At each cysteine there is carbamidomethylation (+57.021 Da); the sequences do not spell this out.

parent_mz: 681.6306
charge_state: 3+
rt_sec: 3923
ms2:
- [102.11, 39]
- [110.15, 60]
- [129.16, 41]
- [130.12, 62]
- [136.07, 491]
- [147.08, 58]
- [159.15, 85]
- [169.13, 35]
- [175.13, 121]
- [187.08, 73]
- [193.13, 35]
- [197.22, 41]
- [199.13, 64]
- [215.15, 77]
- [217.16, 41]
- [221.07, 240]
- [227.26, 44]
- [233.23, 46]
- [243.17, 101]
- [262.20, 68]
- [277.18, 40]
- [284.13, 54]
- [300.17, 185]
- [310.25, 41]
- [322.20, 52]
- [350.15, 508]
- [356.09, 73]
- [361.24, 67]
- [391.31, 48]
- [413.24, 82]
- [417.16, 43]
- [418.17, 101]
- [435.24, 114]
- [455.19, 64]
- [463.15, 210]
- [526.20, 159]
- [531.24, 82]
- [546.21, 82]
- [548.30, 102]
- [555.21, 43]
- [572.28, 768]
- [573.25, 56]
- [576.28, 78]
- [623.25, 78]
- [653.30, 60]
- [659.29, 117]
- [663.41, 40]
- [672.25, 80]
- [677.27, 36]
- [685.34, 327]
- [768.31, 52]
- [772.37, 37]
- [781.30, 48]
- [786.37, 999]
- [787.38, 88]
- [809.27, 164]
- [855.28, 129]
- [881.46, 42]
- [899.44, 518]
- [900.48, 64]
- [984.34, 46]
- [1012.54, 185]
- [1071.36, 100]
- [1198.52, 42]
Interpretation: HW(+31.99)VAPWYSESDYEVDK (0.90)
Modifications: dioxidation on W2
Mass error: +0.3 ppm
Bonds covered: 13 of 15
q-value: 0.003
Taxon: Salmonella phage
Peak labels: 136.07: imm. Y | 147.08: y_1 | 159.15: imm. W | 262.20: y_2 | 356.09: b_2 | 361.24: y_3 | 455.19: b_3 | 526.20: b_4 | 623.25: b_5 | 653.30: y_5 | 768.31: y_6 | 809.27: b_6 | 855.28: y_7 | 984.34: y_8 | 1071.36: y_9

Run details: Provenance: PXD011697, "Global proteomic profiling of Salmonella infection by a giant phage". Derived from Salmonella phage SPN3US. Sample details: material: cells; medium: M9CA medium with glucose. The sample was digested using trypsin. What were the spectra measured on? Orbitrap Fusion Lumos. Expect fragment mass errors of up to 0.5 m/z.